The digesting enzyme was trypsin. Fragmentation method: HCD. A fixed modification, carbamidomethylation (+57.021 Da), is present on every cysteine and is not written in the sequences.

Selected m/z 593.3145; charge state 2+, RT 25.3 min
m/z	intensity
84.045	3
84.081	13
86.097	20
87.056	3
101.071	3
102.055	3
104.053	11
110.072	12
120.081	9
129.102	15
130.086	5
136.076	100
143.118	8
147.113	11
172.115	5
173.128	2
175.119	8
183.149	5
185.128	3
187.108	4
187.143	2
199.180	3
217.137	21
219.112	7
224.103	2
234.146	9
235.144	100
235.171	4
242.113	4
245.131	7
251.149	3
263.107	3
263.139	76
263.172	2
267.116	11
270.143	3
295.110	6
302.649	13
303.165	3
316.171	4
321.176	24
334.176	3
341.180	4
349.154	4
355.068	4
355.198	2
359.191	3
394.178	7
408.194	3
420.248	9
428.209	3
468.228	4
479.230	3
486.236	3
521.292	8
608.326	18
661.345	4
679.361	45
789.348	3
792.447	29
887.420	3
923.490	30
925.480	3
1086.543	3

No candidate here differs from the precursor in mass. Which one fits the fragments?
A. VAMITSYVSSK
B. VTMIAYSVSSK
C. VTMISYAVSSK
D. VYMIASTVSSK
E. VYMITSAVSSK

D, i.e. VYMIASTVSSK. Match counts for b and y ions: 5 for A, 6 for B, 5 for C, 12 for D and 10 for E.

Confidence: firm, 99%
Peak annotations: 84.081: immonium K-NH3; 86.097: immonium L/I; 104.053: immonium M; 129.102: y1-H2O+; 130.086: y1-NH3+; 136.076: immonium Y; 147.113: y1+; 185.128: int IA; 187.108: int VS; 234.146: y2+; 235.144: a2+; 245.131: b2-H2O+; 263.139: b2+; 267.116: int YM-CO; 295.110: int YM; 303.165: y3-H2O+; 316.171: int MIA; 321.176: y3+; 359.191: int ASTV; 394.178: b3+; 408.194: int YMI; 420.248: y4+; 479.230: int YMIA; 521.292: y5+; 608.326: y6+; 661.345: y7-H2O+; 679.361: y7+; 792.447: y8+; 923.490: y9+; 1086.543: y10+